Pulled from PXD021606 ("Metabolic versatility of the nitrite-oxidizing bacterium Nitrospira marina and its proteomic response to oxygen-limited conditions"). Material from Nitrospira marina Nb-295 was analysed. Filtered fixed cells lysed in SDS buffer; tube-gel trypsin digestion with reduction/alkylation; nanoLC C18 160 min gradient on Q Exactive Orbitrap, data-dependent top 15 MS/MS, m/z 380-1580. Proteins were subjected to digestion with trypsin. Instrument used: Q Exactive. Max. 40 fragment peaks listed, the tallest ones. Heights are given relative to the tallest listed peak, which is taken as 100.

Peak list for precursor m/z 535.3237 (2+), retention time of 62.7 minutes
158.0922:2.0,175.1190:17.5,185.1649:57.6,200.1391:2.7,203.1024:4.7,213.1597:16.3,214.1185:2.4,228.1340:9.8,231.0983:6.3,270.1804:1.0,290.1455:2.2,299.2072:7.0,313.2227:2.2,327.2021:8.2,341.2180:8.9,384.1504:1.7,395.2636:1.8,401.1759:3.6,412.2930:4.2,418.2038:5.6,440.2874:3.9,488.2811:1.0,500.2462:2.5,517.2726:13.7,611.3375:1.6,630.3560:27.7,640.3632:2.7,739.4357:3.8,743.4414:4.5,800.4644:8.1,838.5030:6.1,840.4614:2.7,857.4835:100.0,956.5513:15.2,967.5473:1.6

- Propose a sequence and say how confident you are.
  LVGGLIVQDR
Confidence: firm

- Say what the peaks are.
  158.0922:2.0 y1-NH3,175.1190:17.5 y1,185.1649:57.6 a2,200.1391:2.7 internal VQ-CO,203.1024:4.7 unassigned,213.1597:16.3 b2,214.1185:2.4 internal VGG,228.1340:9.8 internal VQ,231.0983:6.3 unassigned,270.1804:1.0 b3,290.1455:2.2 y2,299.2072:7.0 a4,313.2227:2.2 unassigned,327.2021:8.2 b4,341.2180:8.9 internal IVQ,384.1504:1.7 unassigned,395.2636:1.8 unassigned,401.1759:3.6 y3-NH3,412.2930:4.2 a5,418.2038:5.6 y3,440.2874:3.9 b5,488.2811:1.0 unassigned,500.2462:2.5 y4-NH3,517.2726:13.7 y4,611.3375:1.6 unassigned,630.3560:27.7 y5,640.3632:2.7 unassigned,739.4357:3.8 unassigned,743.4414:4.5 y6,800.4644:8.1 y7,838.5030:6.1 unassigned,840.4614:2.7 y8-NH3,857.4835:100.0 y8,956.5513:15.2 y9,967.5473:1.6 unassigned

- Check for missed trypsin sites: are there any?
  Missed cleavages: none.

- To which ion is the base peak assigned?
  m/z 857.4835 is due to y8, that is, the last 8 residues (GGLIVQDR), charge 1+.